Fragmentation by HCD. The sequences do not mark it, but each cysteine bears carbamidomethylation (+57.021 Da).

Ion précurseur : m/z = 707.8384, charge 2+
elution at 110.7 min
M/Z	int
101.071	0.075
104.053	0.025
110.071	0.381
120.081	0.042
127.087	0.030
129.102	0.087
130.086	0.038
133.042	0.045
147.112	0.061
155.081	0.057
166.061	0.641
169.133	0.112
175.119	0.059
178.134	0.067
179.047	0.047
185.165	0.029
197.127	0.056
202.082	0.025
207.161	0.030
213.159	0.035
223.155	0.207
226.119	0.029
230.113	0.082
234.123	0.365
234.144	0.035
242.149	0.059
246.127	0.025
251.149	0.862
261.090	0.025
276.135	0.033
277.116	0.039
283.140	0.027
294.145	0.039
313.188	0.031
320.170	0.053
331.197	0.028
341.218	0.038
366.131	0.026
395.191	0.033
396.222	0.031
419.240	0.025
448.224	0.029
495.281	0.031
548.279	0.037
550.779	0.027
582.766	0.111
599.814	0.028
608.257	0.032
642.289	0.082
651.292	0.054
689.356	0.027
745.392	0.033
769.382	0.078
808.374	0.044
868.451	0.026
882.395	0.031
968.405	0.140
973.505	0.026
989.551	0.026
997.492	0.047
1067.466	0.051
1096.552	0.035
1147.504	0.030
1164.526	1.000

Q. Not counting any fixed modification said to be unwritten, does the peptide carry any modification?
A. Negative.

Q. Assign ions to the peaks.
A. 175.119 -> y1; 448.224 -> y3; 608.257 -> y4; 808.374 -> y6; 968.405 -> y7; 1067.466 -> y8; 1164.526 -> y9; 582.766 -> y9^2; 651.292 -> y10^2; 251.149 -> b2; 1147.504 -> y9-17; 642.289 -> y10-18^2; 223.155 -> a2; 169.133 -> int(PV-28); 197.127 -> int(PV); 110.071 -> immonium H; 133.042 -> immonium C(cam)

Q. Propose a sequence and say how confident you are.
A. IHPVCSLCWSR, probability 0.99

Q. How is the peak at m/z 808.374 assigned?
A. The annotation at m/z 808.374 is y6, which stands for the last 6 residues (SLCWSR), charge 1+.

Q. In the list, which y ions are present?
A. y1, y3, y4, y6, y7, y8, y9 and y10.

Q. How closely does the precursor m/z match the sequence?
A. The calculated m/z equals 707.8396; accordingly, the error equals -1.6 ppm.

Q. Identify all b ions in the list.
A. b2.